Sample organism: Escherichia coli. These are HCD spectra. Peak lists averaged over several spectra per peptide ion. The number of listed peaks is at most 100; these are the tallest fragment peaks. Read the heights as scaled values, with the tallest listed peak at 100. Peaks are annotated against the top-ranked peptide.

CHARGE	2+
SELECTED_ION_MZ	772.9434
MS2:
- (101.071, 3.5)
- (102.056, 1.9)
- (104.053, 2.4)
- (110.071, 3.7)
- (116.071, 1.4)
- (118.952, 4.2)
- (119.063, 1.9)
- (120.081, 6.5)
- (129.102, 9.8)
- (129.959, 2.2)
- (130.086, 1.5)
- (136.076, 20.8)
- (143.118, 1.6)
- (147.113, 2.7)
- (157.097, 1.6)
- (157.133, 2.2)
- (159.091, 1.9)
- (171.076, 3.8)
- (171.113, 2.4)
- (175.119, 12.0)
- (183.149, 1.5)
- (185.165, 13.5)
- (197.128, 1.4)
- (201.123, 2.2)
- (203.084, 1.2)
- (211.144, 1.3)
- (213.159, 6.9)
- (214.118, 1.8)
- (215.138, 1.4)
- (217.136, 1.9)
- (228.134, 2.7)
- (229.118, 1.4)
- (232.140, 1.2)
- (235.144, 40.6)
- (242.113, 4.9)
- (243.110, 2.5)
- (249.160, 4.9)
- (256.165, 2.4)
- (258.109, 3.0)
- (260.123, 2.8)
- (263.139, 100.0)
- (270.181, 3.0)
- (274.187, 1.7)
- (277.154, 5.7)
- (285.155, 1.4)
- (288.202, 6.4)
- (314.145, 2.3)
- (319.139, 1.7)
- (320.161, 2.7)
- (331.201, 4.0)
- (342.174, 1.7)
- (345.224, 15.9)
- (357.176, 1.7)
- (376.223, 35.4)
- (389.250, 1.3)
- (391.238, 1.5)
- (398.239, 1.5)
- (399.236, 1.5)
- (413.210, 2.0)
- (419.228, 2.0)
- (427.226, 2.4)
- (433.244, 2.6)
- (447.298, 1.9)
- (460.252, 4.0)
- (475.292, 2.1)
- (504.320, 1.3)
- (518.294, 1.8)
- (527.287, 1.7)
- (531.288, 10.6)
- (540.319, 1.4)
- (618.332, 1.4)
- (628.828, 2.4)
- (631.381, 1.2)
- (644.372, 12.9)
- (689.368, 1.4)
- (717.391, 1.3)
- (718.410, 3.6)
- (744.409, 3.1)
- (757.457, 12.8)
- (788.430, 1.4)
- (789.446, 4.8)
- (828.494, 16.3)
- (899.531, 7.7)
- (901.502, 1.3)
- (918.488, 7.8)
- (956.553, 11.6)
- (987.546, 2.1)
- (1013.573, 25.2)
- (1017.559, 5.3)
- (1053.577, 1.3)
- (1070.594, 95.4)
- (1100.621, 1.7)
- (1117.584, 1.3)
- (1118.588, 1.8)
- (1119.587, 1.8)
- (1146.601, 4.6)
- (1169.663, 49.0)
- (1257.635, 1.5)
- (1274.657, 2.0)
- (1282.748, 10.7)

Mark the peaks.
175.119 = y1, 274.187 = y2, 345.224 = y3, 460.252 = y4, 531.288 = y5, 644.372 = y6, 757.457 = y7, 828.494 = y8, 899.531 = y9, 956.553 = y10, 1013.573 = y11, 1070.594 = y12, 1169.663 = y13, 1282.748 = y14, 263.139 = b2, 376.223 = b3, 475.292 = b4, 717.391 = b8, 788.430 = b9, 1053.577 = y12-NH3, 527.287 = y12-NH3²⁺, 235.144 = a2, 447.298 = a4, 129.102 = int(VG-CO), 143.118 = int(AV-CO), 157.097 = int(VG), 171.113 = int(AV), 185.165 = int(IV-CO), 213.159 = int(IV), 214.118 = int(VGG), 243.110 = int(GGGA), 249.160 = int(YI-CO), 256.165 = int(AAL), 258.109 = int(ADA), 270.181 = int(IVG), 277.154 = int(YI), 357.176 = int(ADAV), 433.244 = int(YIVG), 136.076 = imm Y

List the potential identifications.
VYIVGGGAALIADAVR - 99%